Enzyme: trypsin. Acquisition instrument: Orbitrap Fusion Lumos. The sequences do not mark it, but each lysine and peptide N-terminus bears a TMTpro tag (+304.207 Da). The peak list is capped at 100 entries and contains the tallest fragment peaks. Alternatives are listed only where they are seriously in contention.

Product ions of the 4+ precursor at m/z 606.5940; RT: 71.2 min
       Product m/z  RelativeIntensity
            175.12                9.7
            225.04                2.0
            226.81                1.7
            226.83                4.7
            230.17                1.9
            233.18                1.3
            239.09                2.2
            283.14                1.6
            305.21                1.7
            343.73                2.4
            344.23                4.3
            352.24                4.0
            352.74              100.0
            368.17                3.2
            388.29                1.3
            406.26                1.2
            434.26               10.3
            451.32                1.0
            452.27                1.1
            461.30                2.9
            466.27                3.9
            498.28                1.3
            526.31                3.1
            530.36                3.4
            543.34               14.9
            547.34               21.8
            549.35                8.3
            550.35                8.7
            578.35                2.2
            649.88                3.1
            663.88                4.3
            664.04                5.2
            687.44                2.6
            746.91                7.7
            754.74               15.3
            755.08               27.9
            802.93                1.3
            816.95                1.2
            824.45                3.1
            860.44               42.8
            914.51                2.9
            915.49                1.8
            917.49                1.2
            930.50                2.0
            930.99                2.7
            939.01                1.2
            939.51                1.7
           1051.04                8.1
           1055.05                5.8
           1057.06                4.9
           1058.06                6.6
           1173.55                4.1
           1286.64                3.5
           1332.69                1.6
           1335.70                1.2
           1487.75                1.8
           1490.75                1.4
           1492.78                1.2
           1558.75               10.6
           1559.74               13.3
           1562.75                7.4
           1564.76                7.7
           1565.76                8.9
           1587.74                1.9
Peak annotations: 175.12 [y1 +R], 352.74 [y3^2 +PK], 746.91 [y10^2], 498.28 [y10^3], 939.01 [y13^2 +PMR], 664.04 [y14^3 +I], 434.26 [b1 +E], 547.34 [b2 +I], 466.27 [b5^2 +PMR], 663.88 [b9^2], 802.93 [b11^2 +FM], 860.44 [b12^2 +D], 687.44 [y3-NH3], 344.23 [y3-NH3^2], 930.50 [y13-NH3^2], 914.51 [b5-NH3], 406.26 [a1], 283.14 [PGQ internal], 530.36 [PK internal], 305.21 [tag ion], 930.99 [y13-NH3^2 iso1], 939.51 [y13^2 iso1]
Call: EIPMRPGQLFMDPKR (99%)
Modifications: only the fixed ones | Calculated mass: 2422.3474 Da | Precursor error: -0.2 ppm | Cleavages seen: 7 of 14 | Precursor neutral mass: 2422.347 Da | Order not shown by the fragments: P3-R5, P6-L9, F10-M11, P13-K14